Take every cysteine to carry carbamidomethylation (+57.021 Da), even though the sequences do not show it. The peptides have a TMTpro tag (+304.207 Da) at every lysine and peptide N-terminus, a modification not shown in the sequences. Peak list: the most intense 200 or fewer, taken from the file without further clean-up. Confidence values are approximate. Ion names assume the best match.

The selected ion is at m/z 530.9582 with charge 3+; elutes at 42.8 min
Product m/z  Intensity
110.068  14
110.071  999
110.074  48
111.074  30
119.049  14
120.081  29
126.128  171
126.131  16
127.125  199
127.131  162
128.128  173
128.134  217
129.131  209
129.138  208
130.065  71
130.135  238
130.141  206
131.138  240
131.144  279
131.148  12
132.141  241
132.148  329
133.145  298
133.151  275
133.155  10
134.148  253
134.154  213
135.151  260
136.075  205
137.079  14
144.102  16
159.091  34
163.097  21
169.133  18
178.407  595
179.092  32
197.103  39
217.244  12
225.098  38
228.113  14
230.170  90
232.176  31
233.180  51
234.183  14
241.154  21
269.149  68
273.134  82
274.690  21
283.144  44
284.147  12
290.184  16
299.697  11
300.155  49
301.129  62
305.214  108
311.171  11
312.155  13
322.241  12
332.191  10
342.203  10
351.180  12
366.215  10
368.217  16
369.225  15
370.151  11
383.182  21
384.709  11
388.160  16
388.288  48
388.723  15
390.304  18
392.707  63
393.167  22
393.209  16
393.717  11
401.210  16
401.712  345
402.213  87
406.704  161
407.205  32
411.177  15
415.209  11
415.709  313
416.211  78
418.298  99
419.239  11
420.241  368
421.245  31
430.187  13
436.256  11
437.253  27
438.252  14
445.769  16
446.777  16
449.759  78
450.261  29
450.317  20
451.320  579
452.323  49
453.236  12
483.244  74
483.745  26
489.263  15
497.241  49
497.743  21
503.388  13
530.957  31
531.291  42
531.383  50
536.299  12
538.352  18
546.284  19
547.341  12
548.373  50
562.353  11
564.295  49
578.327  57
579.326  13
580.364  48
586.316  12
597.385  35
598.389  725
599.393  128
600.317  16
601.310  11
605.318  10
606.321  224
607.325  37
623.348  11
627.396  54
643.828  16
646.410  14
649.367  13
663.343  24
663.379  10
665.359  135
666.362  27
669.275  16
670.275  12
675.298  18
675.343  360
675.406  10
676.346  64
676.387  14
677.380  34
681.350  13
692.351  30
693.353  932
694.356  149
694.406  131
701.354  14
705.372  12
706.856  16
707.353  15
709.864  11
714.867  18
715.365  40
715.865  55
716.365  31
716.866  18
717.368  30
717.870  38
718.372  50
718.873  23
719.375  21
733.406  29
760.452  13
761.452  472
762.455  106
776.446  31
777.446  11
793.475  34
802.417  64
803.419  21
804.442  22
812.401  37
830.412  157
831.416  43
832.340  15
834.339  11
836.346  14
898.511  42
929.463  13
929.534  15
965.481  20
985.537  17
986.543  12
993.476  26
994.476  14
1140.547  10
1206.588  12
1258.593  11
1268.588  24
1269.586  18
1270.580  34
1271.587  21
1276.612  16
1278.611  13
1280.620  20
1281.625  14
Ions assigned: y1 +K = 451.320, y2 +F = 598.389, y2 2+ = 299.697, y3 +Y = 761.452, y4 +H = 898.511, y4 2+ = 449.759, y5 +S = 985.537, y6 2+ +W = 586.316, b1 +D = 420.241, b2 +W = 606.321, b3 +S = 693.353, b4 +H = 830.412, b4 2+ = 415.709, b5 +Y = 993.476, b5 2+ = 497.241, b6 +F = 1140.547, b3-H2O = 675.343, b4-H2O = 812.401, b4-H2O 2+ = 406.704, a2 = 578.327, a3 = 665.359, a4 = 802.417, a5 = 965.481, parent 3+ = 530.957, SH-CO internal = 197.103, SH internal = 225.098, HY-CO internal = 273.134, HY internal = 301.129, SHY-H2O internal = 370.151, SHY internal = 388.160, WSH-H2O internal = 393.167, WSH internal = 411.177, H immonium = 110.071, F immonium = 120.081, Y immonium = 136.075, W immonium = 159.091, cleaved tag = 305.214, reporter ion = 126.128, reporter ion = 126.131, reporter ion = 127.125, reporter ion = 127.131, reporter ion = 128.128, reporter ion = 128.134, reporter ion = 129.131, reporter ion = 129.138, reporter ion = 130.135, reporter ion = 130.141, reporter ion = 131.138, reporter ion = 131.144, reporter ion = 131.148, reporter ion = 132.141, reporter ion = 132.148, reporter ion = 133.145, reporter ion = 133.151, reporter ion = 133.155, reporter ion = 134.148, reporter ion = 134.154, reporter ion = 135.151, H immonium isotope = 111.074, Y immonium isotope = 137.079, b4-H2O 2+ isotope = 407.205, b4 2+ isotope = 416.211, b1 isotope = 421.245, y4 2+ isotope = 450.261, y1 isotope = 452.323, b5 2+ isotope = 497.743, parent 3+ isotope = 531.291, a2 isotope = 579.326, y2 isotope = 599.393, b2 isotope = 607.325, a3 isotope = 666.362, b3-H2O isotope = 676.346, b3 isotope = 694.356, y3 isotope = 762.455, a4 isotope = 803.419, b4 isotope = 831.416, y5 isotope = 986.543, b5 isotope = 994.476
Hits:
* DWSHYFK (99%)
Modifications: only the fixed ones
Calculated monoisotopic mass: 1589.8488 Da
Explained intensity: 75%
Cleavages seen: 6 of 6
Protein: Keratin, type I cytoskeletal 18 (KRT18, P05783)
Species: Homo sapiens
Observed mass: 1589.853 Da
Order taken from the database: none

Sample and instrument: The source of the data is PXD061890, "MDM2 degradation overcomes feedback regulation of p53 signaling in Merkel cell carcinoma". Organism of origin: Homo sapiens. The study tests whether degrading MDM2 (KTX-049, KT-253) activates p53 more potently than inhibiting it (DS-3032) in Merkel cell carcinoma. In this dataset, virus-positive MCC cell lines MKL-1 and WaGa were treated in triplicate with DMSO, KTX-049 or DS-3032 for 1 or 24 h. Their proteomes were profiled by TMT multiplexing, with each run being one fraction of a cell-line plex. Proteolysis: trypsin. The fragmentation method was HCD, and the measurements were made on Orbitrap Fusion Lumos.